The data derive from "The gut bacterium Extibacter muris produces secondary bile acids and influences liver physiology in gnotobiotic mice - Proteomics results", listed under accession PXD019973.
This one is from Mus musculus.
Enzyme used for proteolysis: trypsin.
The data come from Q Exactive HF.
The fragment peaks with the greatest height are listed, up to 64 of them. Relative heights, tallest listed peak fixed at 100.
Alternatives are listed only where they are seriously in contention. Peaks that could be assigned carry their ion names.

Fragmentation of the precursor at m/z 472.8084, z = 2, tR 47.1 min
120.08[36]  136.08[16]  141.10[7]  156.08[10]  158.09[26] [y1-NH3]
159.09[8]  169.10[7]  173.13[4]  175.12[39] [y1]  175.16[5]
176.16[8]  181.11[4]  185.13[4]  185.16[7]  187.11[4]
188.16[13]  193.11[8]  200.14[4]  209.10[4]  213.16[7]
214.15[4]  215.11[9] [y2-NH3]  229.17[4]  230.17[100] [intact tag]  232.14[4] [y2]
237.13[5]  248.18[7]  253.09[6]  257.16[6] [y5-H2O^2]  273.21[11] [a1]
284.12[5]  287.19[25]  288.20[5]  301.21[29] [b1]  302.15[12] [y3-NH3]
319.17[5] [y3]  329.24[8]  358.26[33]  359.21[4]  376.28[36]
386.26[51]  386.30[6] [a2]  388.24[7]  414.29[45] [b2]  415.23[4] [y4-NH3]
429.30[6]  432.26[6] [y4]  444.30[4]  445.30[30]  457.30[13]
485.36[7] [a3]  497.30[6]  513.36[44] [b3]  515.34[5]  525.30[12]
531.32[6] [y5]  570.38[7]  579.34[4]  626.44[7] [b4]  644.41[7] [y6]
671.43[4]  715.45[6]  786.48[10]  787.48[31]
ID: [TMT6plex]-ALVISGR, secure, 99%
Chemical formula: C39[13C]4H78N11[15N]O11
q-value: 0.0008
Protein match: Zinc finger CCCH domain-containing protein 15 (Zc3h15, Q3TIV5)
Position in protein: 286-292
Organism: Mus musculus